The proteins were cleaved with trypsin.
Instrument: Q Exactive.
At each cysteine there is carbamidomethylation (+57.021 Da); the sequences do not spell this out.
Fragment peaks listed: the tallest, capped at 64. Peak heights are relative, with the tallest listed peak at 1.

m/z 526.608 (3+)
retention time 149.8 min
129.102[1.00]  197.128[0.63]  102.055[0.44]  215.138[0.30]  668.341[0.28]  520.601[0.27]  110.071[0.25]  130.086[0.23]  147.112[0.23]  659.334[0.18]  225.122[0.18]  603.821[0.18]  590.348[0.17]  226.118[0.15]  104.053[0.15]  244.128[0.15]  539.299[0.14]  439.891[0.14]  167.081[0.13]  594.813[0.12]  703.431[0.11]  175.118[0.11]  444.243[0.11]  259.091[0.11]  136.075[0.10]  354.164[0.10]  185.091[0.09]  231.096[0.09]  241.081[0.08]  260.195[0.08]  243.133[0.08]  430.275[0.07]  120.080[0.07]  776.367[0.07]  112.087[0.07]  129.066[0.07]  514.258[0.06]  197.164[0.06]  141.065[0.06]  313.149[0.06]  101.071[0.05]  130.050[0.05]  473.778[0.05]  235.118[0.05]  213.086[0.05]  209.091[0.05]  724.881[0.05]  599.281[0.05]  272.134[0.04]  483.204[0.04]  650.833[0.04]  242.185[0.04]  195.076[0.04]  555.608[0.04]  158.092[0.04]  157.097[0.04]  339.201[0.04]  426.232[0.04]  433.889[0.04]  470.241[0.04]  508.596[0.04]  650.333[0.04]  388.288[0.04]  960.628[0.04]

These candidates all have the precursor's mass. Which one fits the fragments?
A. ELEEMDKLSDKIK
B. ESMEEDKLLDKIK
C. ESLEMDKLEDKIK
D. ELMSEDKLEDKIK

A, i.e. ELEEMDKLSDKIK.

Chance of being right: 0.99
Explained peaks: y1+ +K = 147.112 | y2+ +I = 260.195 | y3+ +K = 388.288 | y5+ +SD = 590.348 | y6+ +L = 703.431 | y8++ +DK = 473.778 | y9++ +M = 539.299 | y10++ +E = 603.821 | y11++ +E = 668.341 | y12++ +L = 724.881 | b2+ +EL = 243.133 | y1-H2O+ = 129.102 | y1-NH3+ = 130.086 | y2-H2O+ = 242.185 | y10-H2O++ = 594.813 | y11-H2O++ = 659.334 | b2-H2O+ = 225.122 | b3-H2O+ = 354.164 | b4-H2O+ = 483.204 | a1+ = 102.055 | a2+ = 215.138 | precursor-H2O+++ = 520.601 | internal-EE-CO = 231.096 | internal-EE-H2O = 241.081 | internal-DK = 244.128 | internal-EE = 259.091 | internal-DKLS = 444.243 | imm(M) = 104.053